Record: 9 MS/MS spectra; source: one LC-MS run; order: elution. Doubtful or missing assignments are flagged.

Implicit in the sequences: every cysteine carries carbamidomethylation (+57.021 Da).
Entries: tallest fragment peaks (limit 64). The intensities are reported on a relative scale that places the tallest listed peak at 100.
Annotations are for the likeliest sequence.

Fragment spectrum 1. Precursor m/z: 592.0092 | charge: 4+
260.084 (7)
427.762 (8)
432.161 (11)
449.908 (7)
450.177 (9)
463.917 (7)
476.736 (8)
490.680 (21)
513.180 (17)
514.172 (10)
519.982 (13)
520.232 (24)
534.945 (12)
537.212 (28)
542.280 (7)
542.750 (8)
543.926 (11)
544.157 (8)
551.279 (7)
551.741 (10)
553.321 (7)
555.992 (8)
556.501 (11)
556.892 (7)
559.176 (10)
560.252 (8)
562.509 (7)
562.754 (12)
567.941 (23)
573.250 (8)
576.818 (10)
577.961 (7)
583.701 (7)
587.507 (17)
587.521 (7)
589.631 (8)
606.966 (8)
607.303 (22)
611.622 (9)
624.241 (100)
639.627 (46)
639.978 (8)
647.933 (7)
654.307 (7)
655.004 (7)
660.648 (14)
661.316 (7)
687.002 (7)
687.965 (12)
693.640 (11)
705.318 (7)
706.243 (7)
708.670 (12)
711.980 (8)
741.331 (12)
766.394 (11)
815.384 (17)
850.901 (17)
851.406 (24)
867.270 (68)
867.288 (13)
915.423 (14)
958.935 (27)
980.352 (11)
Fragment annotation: 543.926 [y15+++], 555.992 [y21++++], 576.818 [y10-H3PO4++], 587.507 [p-H2O++++], 639.627 [y18+++], 711.980 [y20+++], 766.394 [y15-H3PO4++], 815.384 [y15++], 850.901 [y16++], 851.406 [y16++ isotope], 915.423 [y17++], 958.935 [y18++]
Candidates, best first:
#1 GSSGCSEAGGAGHEEGRAS(ph)PLRR: very likely
Formula: C88H146N35O38PS

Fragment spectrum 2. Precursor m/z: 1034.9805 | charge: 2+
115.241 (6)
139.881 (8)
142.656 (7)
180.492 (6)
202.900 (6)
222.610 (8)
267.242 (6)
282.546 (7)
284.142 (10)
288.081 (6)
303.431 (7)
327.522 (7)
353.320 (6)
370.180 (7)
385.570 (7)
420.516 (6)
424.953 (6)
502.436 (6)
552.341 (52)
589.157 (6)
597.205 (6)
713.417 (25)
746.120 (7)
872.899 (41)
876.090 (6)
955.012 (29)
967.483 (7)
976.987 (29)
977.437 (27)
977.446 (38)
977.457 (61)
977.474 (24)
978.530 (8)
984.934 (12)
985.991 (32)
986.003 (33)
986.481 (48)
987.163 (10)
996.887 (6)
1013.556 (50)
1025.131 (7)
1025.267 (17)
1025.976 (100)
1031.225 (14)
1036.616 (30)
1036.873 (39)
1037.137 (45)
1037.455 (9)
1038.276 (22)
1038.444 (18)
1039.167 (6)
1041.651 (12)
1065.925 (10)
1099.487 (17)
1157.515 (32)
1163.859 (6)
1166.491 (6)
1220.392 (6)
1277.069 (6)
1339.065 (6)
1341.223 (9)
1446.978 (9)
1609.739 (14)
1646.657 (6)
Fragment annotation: 552.341 [b6], 713.417 [y6], 977.457 [y8], 985.991 [p-H3PO4++], 1025.976 [p-H2O++], 1609.739 [b16]
Candidates, best first:
#1 VKPVGAAGGSST(ph)PS(ph)PRPSTR: long shot
#2 VKPVGAAGGSST(ph)PSPRPS(ph)TR: long shot
#3 VKPVGAAGGS(ph)STPS(ph)PRPSTR: long shot
#4 VKPVGAAGGSS(ph)TPS(ph)PRPSTR: long shot

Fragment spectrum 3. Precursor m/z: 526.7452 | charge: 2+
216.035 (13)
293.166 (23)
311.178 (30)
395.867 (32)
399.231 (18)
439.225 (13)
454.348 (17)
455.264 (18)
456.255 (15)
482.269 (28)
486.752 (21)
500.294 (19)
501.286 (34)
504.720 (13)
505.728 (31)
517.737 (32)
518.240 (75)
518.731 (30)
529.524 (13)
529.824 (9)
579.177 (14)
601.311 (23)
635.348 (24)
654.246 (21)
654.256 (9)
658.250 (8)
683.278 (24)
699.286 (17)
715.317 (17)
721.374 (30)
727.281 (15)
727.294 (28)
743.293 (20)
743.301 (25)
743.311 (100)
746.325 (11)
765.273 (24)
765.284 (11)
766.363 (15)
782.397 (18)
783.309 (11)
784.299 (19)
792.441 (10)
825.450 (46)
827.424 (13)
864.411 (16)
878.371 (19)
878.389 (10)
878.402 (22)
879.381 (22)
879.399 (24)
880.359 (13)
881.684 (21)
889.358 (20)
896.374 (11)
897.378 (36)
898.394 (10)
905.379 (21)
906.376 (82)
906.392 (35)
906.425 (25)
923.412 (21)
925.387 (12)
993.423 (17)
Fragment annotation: 399.231 [b3], 482.269 [b4-H2O], 517.737 [p-H2O++], 518.240 [p-NH3++], 654.256 [y4], 715.317 [a5], 743.311 [b5], 765.284 [y5-H2O], 783.309 [y5], 878.371 [y6-H2O], 889.358 [b6-NH3], 896.374 [y6], 906.376 [b6]
Candidates, best first:
#1 RLETY(ph)YK: near certain
Formula: C45H70N11O16P

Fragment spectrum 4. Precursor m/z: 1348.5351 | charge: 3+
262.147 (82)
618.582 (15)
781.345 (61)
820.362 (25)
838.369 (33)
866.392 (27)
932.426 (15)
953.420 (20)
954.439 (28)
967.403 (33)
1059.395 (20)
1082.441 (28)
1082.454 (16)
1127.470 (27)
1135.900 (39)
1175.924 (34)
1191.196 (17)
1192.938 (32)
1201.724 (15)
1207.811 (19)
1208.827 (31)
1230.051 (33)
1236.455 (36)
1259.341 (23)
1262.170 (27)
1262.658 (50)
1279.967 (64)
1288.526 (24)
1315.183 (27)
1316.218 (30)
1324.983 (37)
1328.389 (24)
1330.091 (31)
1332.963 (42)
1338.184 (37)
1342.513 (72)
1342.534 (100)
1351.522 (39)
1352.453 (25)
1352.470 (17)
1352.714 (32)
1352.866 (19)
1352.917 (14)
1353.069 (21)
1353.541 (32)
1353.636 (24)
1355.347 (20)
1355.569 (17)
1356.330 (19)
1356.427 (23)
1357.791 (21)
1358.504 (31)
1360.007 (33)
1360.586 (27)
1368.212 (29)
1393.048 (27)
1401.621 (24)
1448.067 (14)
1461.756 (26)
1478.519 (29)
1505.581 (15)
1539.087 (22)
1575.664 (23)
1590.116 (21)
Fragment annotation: 262.147 [y2], 781.345 [b7], 866.392 [y9], 953.420 [y10], 967.403 [b9], 1082.441 [b10], 1279.967 [y26-NH3++], 1288.526 [y26++], 1342.534 [p-H2O+++], 1353.541 [b13], 1539.087 [y31++]
Candidates, best first:
#1 LHSAEQDADDEAADDTDDTSSVTSSASS(ph)TTSSQSGSGTSR: long shot
#2 LHSAEQDADDEAADDTDDTSSVTSSAS(ph)STTSSQSGSGTSR: long shot
#3 LHSAEQDADDEAADDTDDTSSVTSSASST(ph)TSSQSGSGTSR: long shot
#4 LHSAEQDADDEAADDTDDTSSVTSSASSTT(ph)SSQSGSGTSR: long shot

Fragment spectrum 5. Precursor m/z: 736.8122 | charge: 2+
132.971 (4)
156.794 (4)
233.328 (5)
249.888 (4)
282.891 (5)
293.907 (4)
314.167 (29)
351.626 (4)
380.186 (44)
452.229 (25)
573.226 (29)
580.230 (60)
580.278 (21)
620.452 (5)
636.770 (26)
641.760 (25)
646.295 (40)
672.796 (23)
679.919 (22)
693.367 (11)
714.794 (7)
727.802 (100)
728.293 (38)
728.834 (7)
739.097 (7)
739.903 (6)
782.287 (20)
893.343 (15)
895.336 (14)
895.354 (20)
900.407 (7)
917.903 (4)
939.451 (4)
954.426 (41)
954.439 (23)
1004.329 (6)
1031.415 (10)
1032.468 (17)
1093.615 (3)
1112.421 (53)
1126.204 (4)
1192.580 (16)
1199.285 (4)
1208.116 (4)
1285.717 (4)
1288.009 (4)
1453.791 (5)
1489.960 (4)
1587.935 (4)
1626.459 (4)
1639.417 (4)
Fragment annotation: 314.167 [b3], 580.230 [y8++], 580.278 [b5], 636.770 [y9++], 693.367 [b6], 727.802 [p-H2O++], 728.293 [p-NH3++], 893.343 [y6], 954.439 [b8]
Candidates, best first:
#1 EALEHLCTY(ph)EK: very likely
Formula: C60H94N15O24PS

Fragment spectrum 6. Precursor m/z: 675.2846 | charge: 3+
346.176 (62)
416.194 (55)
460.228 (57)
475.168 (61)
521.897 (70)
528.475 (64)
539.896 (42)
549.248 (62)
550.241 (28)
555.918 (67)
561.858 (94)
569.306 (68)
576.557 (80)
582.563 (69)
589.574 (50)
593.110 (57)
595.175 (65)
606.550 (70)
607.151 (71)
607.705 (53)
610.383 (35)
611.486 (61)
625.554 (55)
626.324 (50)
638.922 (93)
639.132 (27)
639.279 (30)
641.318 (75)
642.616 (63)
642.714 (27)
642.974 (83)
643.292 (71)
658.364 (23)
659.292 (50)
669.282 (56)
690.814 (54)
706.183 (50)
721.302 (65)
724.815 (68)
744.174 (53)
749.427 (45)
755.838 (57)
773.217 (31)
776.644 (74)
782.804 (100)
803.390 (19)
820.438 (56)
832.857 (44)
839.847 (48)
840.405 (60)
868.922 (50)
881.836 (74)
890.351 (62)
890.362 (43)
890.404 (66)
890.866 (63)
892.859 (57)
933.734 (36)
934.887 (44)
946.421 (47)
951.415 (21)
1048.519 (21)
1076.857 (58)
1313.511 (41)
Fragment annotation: 346.176 [b3], 416.194 [y7++], 460.228 [b4], 550.241 [y4], 642.616 [p-H3PO4+++], 669.282 [p-H2O+++], 782.804 [y13++], 839.847 [y14++], 881.836 [y15-NH3++], 890.362 [y15++], 890.866 [y15++ isotope]
Candidates, best first:
#1 MITNSLNHDS(ph)PPST(ph)PPR: toss-up
#2 MITNS(ph)LNHDSPPST(ph)PPR: long shot

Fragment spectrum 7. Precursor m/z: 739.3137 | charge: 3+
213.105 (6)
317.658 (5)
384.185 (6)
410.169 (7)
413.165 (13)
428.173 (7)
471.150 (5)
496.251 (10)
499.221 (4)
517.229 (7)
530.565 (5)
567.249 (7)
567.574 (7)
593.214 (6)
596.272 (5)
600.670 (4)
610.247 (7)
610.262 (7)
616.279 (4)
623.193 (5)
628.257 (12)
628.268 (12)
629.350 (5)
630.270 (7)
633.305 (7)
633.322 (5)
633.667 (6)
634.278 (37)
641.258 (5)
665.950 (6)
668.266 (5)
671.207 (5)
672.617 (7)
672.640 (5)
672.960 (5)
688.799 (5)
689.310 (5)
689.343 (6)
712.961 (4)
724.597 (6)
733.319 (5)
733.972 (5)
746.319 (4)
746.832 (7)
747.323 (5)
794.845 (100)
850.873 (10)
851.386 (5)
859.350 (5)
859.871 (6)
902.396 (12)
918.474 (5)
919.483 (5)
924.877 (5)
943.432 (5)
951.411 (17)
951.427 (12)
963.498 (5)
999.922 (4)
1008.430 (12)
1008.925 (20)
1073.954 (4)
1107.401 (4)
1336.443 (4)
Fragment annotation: 413.165 [b4], 496.251 [y4], 610.247 [b6-H2O], 616.279 [y5-NH3], 628.257 [b6], 633.305 [y5], 634.278 [y17+++], 671.207 [internal PDSAGY(ph)], 672.617 [y18+++], 688.799 [y12++], 733.319 [p-H2O+++], 746.319 [y13++], 794.845 [y14++], 902.396 [y16++], 918.474 [y8], 919.483 [y8 isotope], 999.922 [y18-NH3++], 1008.430 [y18++], 1008.925 [y18++ isotope]
Candidates, best first:
#1 AEDPSQPDSAGY(ph)TALHYASR: very likely
Formula: C91H135N26O37P

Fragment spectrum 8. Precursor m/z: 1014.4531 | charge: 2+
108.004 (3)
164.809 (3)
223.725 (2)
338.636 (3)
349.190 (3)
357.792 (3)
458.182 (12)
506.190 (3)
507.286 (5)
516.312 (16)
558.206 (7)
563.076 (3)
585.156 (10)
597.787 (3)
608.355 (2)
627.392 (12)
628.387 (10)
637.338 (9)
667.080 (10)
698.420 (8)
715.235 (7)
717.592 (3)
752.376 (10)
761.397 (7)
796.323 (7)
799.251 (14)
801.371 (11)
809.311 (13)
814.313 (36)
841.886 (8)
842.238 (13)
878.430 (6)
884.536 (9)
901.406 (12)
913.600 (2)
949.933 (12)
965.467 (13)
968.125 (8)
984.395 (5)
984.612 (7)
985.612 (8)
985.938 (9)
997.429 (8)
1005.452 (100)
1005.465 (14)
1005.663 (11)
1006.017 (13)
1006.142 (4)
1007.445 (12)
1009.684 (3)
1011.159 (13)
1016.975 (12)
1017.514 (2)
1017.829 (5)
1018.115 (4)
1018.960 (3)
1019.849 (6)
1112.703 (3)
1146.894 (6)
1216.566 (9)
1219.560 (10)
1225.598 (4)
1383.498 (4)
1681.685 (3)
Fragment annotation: 558.206 [b5], 585.156 [internal PDY(ph)E], 627.392 [y5], 698.420 [y6], 799.251 [internal PDY(ph)EDV], 841.886 [y14++], 884.536 [y8], 949.933 [y16++], 965.467 [p-H3PO4++], 1005.452 [p-H2O++], 1383.498 [b12-H2O]
Candidates, best first:
#1 ETDPDY(ph)EDVSVALPNKR: very likely
Formula: C83H131N22O35P

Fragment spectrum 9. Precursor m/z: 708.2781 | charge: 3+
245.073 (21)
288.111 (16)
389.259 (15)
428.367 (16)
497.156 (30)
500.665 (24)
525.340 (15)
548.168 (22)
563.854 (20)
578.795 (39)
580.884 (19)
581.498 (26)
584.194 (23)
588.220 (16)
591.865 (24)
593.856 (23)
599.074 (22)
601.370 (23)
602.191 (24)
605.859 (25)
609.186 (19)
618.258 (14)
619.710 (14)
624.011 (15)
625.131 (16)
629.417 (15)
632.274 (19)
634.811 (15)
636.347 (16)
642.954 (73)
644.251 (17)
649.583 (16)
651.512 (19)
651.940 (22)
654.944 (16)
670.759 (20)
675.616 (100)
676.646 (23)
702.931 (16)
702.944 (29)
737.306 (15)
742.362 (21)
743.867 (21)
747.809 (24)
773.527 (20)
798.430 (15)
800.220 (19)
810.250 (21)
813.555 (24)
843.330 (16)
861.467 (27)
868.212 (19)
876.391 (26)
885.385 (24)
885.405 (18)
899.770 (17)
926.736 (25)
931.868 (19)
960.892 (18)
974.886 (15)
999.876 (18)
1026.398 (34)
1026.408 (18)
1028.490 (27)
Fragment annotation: 548.168 [b9++], 578.795 [y9++], 634.811 [y10-NH3++], 675.616 [p-H3PO4+++], 742.362 [y12-H2O++], 798.430 [y6], 1026.398 [y16++], 1028.490 [y8]
Candidates, best first:
#1 ASES(ph)S(ph)SEEKDDYEIFVK: long shot
#2 ASESS(ph)S(ph)EEKDDYEIFVK: long shot
#3 AS(ph)ES(ph)SSEEKDDYEIFVK: long shot
#4 ASES(ph)SS(ph)EEKDDYEIFVK: long shot

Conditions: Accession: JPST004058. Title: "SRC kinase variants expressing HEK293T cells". The sample is from Homo sapiens. Sample conditions: strain: HEK293T; material: cell lysate; extract: TiO2 phosphopeptide enrichment. Digestion protease: trypsin.